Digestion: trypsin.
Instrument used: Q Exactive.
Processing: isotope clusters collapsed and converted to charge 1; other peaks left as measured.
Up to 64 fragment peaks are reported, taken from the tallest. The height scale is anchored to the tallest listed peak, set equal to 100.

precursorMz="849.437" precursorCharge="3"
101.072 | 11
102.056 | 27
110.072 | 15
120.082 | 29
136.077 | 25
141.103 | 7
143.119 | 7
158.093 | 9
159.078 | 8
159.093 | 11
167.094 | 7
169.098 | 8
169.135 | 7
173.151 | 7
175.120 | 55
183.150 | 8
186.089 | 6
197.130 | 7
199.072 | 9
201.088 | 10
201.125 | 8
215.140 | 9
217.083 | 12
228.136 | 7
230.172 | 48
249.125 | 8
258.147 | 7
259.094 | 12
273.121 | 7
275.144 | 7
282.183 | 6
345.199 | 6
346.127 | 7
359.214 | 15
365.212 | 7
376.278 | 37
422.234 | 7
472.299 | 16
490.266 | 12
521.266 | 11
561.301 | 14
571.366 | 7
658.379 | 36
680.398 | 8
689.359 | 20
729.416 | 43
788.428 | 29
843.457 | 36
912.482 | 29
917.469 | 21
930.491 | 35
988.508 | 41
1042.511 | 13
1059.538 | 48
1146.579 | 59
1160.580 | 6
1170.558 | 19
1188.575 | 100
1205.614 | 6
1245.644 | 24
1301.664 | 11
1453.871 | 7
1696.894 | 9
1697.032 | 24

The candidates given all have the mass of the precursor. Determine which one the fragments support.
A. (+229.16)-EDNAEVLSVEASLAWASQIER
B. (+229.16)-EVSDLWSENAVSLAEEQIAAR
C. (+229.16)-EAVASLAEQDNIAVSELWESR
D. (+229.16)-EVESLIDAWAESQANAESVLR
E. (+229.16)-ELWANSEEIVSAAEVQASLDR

Answer: E
How many b and y ions match? 2 for A, 2 for B, 2 for C, 3 for D and 18 for E.

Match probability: 0.99
Labelled peaks: 175.120 (y1); 490.266 (y4); 561.301 (y5); 689.359 (y6); 788.428 (y7); 917.469 (y8); 988.508 (y9); 1146.579 (y11); 1245.644 (y12); 359.214 (b1); 472.299 (b2); 658.379 (b3); 729.416 (b4); 843.457 (b5); 930.491 (b6); 1059.538 (b7); 1188.575 (b8); 1301.664 (b9); 158.093 (y1-17); 273.121 (y2-17); 521.266 (y10-18^2); 912.482 (b6-18); 1042.511 (b7-17); 1170.558 (b8-18); 1160.580 (a8); 159.078 (SA internal); 186.089 (AN internal); 199.072 (SE-18 internal); 201.088 (AE internal); 201.125 (SL internal); 217.083 (SE internal); 228.136 (VQ internal); 258.147 (VSA internal); 259.094 (EE internal); 346.127 (SEE internal); 101.072 (imm Q); 102.056 (imm E); 159.093 (imm W); 230.172 (whole tag)